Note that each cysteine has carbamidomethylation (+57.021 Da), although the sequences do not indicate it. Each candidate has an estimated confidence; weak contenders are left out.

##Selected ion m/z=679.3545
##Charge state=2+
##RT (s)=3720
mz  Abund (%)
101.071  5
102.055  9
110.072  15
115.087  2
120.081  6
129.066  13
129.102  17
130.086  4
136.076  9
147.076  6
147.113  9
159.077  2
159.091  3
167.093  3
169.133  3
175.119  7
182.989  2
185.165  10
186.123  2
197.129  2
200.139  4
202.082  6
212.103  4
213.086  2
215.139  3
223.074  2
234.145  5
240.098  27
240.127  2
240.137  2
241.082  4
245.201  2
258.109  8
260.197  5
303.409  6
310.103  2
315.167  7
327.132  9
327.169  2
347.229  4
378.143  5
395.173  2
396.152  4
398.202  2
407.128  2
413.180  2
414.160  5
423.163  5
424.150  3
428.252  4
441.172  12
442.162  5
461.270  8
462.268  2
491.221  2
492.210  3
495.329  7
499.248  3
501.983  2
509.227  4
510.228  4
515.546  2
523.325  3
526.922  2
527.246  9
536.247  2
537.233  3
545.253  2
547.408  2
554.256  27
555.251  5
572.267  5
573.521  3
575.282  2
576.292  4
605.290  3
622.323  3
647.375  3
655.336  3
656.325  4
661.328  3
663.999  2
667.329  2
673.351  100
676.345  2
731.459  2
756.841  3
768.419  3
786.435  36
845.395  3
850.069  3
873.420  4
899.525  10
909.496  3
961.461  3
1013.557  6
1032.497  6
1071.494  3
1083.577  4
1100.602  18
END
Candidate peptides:
1. EQSNLLPDNSLK | 99%
PTMs: none
Chemical formula: C57H96N16O22
Calculated monoisotopic mass: 1356.6885 Da
Error: +4.4 ppm
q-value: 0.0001
Source protein: Beta/gamma crystallin domain-containing protein 1 (CRYBG1, Q9Y4K1)
Interpreted peaks:
immonium Q: 101.071
a1: 102.055
y1-H2O: 129.102
y1-NH3: 130.086
y1: 147.113
internal SN: 202.082
internal PD: 213.086
b2-H2O: 240.098
b2-NH3: 241.082
b2: 258.109
y2: 260.197
internal SNL: 315.167
b3-H2O: 327.132
y3: 347.229
internal PDNS: 414.160
internal SNLL: 428.252
b4-H2O: 441.172
y4: 461.270
internal PDNSL: 527.246
b5-H2O: 554.256
b5: 572.267
y6-H2O: 655.336
y6-NH3: 656.325
y6: 673.351
y7-H2O: 768.419
y7: 786.435
y8: 899.525
y9: 1013.557
y10-NH3: 1083.577
y10: 1100.602

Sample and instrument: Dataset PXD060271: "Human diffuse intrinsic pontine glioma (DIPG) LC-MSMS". Sample source (organism): Homo sapiens. Sample details: material: cells; extract: anti-Flag immunoprecipitation. Cleaved with trypsin. MS instrument: Q Exactive HF | fragmentation: HCD.